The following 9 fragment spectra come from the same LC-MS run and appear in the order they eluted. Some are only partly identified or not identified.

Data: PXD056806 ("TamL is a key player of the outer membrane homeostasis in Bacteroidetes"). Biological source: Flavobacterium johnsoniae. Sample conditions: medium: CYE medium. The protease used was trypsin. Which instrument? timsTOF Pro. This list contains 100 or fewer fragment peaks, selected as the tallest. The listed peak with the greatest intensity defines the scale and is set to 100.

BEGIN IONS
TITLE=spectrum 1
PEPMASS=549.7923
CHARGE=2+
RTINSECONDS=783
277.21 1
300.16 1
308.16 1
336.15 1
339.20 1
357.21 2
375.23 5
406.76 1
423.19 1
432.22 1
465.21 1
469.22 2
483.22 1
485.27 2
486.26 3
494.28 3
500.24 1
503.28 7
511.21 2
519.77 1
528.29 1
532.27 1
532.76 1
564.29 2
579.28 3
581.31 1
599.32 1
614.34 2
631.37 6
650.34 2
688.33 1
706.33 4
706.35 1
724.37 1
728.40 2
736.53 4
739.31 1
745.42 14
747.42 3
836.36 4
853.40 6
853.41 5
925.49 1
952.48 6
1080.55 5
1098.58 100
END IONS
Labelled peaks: no assignments
ID: no peptide assigned
Measured neutral mass: 1097.570 Da

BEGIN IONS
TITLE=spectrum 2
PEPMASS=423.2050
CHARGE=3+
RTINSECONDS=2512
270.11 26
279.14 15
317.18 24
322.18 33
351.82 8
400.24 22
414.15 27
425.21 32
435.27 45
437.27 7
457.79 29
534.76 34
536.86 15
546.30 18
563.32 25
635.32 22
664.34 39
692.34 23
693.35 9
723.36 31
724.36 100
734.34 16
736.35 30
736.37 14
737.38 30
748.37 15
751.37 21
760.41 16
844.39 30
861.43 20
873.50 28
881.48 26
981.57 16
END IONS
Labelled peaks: no assignments
ID: unidentified
Measured neutral mass: 1266.593 Da

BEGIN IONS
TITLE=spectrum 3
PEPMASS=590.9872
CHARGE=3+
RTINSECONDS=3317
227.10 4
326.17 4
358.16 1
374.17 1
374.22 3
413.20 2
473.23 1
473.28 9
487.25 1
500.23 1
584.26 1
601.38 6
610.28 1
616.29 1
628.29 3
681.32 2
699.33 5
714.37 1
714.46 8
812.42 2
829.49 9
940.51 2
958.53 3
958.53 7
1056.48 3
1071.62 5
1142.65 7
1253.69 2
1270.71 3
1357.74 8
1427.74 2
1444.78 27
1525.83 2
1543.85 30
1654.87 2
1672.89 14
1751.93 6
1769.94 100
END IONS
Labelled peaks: no assignments
ID: unidentified
Measured neutral mass: 1769.940 Da

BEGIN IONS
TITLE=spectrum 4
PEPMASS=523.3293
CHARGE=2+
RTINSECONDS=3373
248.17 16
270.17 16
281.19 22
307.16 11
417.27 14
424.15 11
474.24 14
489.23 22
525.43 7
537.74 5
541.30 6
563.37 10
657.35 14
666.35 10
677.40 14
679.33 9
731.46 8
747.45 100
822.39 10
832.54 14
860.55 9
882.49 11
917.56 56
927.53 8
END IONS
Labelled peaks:
- y(6), 747.45
- y(7), 860.55
- y(8), 917.56
- b(3)-H2O, 281.19
ID: KGIAFLLQR (confidence 75%)
Measured neutral mass: 1044.644 Da

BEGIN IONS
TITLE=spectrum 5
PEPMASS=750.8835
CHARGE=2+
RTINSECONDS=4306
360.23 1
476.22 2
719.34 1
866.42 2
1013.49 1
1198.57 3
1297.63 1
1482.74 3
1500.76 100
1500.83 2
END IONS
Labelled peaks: no assignments
ID: none found
Measured neutral mass: 1499.752 Da

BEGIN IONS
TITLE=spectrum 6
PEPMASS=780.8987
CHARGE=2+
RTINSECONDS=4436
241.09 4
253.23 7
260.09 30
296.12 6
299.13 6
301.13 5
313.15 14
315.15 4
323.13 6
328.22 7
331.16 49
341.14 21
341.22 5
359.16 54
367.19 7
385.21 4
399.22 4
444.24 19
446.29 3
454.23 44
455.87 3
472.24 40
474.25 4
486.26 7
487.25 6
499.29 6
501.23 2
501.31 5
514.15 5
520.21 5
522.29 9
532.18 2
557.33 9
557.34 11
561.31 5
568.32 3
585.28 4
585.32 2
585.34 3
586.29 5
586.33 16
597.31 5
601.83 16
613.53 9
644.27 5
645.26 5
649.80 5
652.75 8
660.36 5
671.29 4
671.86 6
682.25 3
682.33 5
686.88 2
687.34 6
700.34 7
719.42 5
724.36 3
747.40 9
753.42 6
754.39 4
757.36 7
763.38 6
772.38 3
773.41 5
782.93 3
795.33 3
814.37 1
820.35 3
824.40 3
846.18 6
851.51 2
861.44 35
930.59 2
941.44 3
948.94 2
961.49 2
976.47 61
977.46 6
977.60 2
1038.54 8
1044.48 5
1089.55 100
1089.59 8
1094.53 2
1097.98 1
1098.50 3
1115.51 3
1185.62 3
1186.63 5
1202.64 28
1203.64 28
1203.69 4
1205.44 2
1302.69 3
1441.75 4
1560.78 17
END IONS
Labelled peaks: no assignments
ID: no reliable match
Measured neutral mass: 1559.783 Da

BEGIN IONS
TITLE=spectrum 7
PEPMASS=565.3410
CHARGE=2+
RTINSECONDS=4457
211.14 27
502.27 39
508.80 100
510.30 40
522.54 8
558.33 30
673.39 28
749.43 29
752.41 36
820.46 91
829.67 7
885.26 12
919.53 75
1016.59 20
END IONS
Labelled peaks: no assignments
ID: unidentified
Measured neutral mass: 1128.667 Da

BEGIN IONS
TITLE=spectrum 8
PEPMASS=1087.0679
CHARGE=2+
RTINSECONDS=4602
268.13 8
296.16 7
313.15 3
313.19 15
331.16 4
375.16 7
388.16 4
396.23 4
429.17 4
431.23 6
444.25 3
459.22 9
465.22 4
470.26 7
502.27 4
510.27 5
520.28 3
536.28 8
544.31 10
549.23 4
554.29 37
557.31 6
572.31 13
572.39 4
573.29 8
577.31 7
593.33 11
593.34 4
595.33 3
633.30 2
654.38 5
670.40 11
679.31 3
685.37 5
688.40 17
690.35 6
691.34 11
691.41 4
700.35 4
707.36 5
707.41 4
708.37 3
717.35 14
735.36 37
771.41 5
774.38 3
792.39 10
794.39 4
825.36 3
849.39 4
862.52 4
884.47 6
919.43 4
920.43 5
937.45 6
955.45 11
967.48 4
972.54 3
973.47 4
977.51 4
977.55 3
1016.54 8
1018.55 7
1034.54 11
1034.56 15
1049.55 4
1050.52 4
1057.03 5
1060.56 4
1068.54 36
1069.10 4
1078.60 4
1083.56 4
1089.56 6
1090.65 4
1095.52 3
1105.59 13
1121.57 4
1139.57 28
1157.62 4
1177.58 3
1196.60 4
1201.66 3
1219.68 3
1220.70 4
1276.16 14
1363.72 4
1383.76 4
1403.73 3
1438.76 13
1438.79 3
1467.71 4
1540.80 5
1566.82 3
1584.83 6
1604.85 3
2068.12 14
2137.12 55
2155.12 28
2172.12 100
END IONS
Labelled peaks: no assignments
ID: unidentified
Measured neutral mass: 2172.121 Da

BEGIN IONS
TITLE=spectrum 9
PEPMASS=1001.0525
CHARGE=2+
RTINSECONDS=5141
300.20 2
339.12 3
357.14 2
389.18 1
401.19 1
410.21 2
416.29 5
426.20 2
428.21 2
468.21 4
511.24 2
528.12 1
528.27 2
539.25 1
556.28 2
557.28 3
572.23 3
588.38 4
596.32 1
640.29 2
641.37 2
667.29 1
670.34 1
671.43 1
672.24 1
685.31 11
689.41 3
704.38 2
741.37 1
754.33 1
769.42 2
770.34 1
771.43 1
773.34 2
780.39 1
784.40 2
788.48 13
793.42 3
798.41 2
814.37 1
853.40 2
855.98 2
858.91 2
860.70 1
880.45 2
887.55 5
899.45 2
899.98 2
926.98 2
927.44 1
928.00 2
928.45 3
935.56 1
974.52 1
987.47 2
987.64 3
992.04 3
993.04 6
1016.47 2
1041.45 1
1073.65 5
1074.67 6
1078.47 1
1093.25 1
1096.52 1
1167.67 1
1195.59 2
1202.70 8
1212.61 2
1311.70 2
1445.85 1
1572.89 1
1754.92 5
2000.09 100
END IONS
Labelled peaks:
- y(4), 416.29
- y(6), 588.38
- y(7), 689.41
- y(8), 788.48
- y(9), 887.55
- y(11), 1073.65
- y(12), 1202.70
- y(15), 1572.89
- b(5), 428.21
- b(6), 556.28
- b(7), 685.31
- b(8), 798.41
- b(9), 927.44
- b(12), 1212.61
- b(13), 1311.70
- b(18), 1754.92
- y(18)-NH3++, 899.98
- b(5)-H2O, 410.21
- b(6)-NH3, 539.25
- b(7)-H2O, 667.29
- b(8)-H2O, 780.39
- b(11)-NH3, 1096.52
- b(12)-NH3, 1195.59
- a(6), 528.27
- a(9), 899.45
- parent-NH3++, 992.04
- parent, 2000.09
- b(6) 13C, 557.28
- b(9) 13C, 928.45
ID: LAGDAQELESVVVTTALGVK via the M+1 peak (confidence 90%)
Monoisotopic mass: 1999.0837 Da | Share of listed intensity explained: 70% | Measured neutral mass: 2000.090 Da (M+1 peak) | Residues the ladder does not order: L1-A5, S10-V11, T15-A16, L17-G18, V19-K20